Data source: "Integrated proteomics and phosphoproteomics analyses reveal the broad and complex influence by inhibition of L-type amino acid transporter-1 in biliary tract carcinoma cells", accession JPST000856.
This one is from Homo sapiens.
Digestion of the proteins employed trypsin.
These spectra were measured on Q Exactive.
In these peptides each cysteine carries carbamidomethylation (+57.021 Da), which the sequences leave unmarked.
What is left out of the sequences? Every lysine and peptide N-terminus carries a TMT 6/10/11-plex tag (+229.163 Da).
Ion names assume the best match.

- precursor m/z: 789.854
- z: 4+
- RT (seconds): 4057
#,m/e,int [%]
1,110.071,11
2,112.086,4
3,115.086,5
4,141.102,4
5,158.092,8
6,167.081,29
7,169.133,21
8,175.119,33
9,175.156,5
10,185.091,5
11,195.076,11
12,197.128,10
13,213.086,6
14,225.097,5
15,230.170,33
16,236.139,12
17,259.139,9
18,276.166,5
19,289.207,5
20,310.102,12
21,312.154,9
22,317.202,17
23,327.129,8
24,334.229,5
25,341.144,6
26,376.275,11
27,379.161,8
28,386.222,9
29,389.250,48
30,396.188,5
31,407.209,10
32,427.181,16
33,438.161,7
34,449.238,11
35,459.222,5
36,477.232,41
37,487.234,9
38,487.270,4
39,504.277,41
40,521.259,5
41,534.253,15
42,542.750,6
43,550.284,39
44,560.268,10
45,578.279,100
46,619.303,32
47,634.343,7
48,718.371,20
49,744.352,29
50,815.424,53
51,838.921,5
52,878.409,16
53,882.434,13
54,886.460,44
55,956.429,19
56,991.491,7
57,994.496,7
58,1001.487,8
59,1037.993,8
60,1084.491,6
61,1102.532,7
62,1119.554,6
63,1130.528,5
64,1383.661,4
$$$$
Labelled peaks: Imm-H 110.071; Imm-R-NH3 112.086; y1-NH3 158.092; PV-CO internal 169.133; y1 175.119; PD-CO internal 185.091; PV internal 197.128; PD internal 213.086; SH internal 225.097; intact tag 230.170; y2-NH3 259.139; y2 276.166; a1 289.207; PVD internal 312.154; b1 317.202; PDQ internal 341.144; y3 389.250; PVDD internal 427.181; a2 449.238; b2-H2O 459.222; b2 477.232; y4 504.277; a3 550.284; b3-H2O 560.268; b3 578.279; y5 619.303; y6 718.371; b5-H3PO4 744.352; y7 815.424; y15-H3PO4²⁺ 838.921; y16-H3PO4²⁺ 882.434; y8 886.460; b7-H3PO4 956.429; y9 1001.487; b8-H3PO4 1084.491; y10 1130.528; y13-H3PO4 1383.661
Assignment: SCTPS[+79.9663]PDQISHRAS[+79.9663]LEDAPVDDLTR
Certainty: 90%
Next best: SCTPS[+79.9663]PDQIS[+79.9663]HRASLEDAPVDDLTR - 10%
The doubt is over which residue is modified.
Modifications: phosphorylation on S5 and phosphorylation on S14 | Chemical formula: C121[13C]4H205N36[15N]O52P2S | Monoisotopic mass: 3155.3835 Da | Intensity explained: 76% | From protein: Zinc finger CCCH-type antiviral protein 1 (ZC3HAV1, Q7Z2W4)